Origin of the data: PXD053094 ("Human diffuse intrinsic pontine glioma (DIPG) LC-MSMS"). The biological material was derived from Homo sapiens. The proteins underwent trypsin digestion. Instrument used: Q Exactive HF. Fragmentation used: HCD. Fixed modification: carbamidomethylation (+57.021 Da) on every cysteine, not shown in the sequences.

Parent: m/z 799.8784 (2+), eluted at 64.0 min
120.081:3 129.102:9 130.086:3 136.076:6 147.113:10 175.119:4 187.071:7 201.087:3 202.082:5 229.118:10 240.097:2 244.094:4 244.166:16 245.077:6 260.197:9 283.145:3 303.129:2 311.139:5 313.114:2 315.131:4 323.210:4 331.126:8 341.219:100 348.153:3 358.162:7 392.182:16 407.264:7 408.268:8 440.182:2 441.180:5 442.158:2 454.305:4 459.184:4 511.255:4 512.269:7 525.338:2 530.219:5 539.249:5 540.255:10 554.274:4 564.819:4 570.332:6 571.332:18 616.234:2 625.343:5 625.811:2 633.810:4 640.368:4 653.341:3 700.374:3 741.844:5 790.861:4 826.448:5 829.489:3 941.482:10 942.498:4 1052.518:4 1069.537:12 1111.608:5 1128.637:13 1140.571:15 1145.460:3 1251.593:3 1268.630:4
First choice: SGGEQAQDWDALPPK
Reliability: 0.99
Formula: C69H103N19O25
Cleavages seen: 12 of 14
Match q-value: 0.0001
Protein: Ribosomal RNA small subunit methyltransferase NEP1 (EMG1, Q92979)
Measured neutral mass: 1597.742 Da
Order taken from the database: S1-G3
Peak assignments:
147.113	y(1)
244.166	y(2)
341.219	y(3)
454.305	y(4)
525.338	y(5)
640.368	y(6)
826.448	y(7)
941.482	y(8)
1069.537	y(9)
1140.571	y(10)
1268.630	y(11)
202.082	b(3)
331.126	b(4)
459.184	b(5)
530.219	b(6)
1145.460	b(11)
129.102	y(1)-H2O
130.086	y(1)-NH3
323.210	y(3)-H2O
1052.518	y(9)-NH3
1251.593	y(11)-NH3
625.811	y(11)-H2O(2+)
313.114	b(4)-H2O
442.158	b(5)-NH3
303.129	a(4)
187.071	GE internal
244.094	QD internal
315.131	GEQ internal